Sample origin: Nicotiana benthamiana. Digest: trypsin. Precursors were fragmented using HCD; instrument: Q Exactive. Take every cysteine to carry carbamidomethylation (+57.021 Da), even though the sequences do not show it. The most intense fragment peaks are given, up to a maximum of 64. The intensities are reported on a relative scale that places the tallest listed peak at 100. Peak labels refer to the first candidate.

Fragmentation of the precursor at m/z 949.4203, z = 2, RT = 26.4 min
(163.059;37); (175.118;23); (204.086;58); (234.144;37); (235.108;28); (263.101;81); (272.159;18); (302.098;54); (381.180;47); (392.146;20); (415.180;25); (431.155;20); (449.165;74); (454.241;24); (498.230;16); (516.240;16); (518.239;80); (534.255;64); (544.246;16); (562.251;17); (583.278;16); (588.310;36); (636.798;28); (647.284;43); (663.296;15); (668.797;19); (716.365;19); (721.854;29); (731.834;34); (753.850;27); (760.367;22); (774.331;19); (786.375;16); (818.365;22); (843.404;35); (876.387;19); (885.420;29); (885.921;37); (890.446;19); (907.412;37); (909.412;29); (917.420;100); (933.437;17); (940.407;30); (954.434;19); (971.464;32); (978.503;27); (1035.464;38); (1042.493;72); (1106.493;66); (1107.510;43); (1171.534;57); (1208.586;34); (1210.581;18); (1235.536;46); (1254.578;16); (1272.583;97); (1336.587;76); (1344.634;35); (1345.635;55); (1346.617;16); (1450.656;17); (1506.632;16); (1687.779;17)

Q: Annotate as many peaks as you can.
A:
mz,ion
234.14,y2+
235.11,a2+
263.10,b2+
272.16,internal-GLT
302.10,internal-DEG
381.18,y3+
392.15,b3+
415.18,internal-DEGL
431.16,b4-H2O+
449.17,b4+
454.24,y4-CH4SO+
518.24,y4+
534.26,a5+
544.25,b5-H2O+
562.25,b5+
636.80,y11-CH4SO++
647.28,y5+
663.30,b6+
668.80,y11++
721.85,y13-CH4SO++
753.85,y13++
760.37,y6+
774.33,b7-H2O+
786.38,y14-CH4SO++
818.37,y14++
843.40,y7-CH4SO+
907.41,y7+
917.42,precursor-CH4SO++
940.41,precursor-H2O++
971.46,y8-CH4SO+
1035.46,y8+
1042.49,y9-CH4SO+
1106.49,y9+
1171.53,y10-CH4SO+
1235.54,y10+
1272.58,y11-CH4SO+
1336.59,y11+

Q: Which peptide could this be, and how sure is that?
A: FDEGLTEAQM[Oxidation]IEHM[Oxidation]SK
Estimated confidence: 0.99
Alternatives: none close

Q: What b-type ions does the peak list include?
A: b2, b3, b4, b5 and b6.

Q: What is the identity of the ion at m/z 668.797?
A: What appears at m/z 668.797 is y11++, namely the last 11 residues (TEAQMIEHMSK), charge 2+.

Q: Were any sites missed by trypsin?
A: No missed cleavages.

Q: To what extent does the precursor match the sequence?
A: With a calculated m/z of 949.4190, the error comes to +1.4 ppm.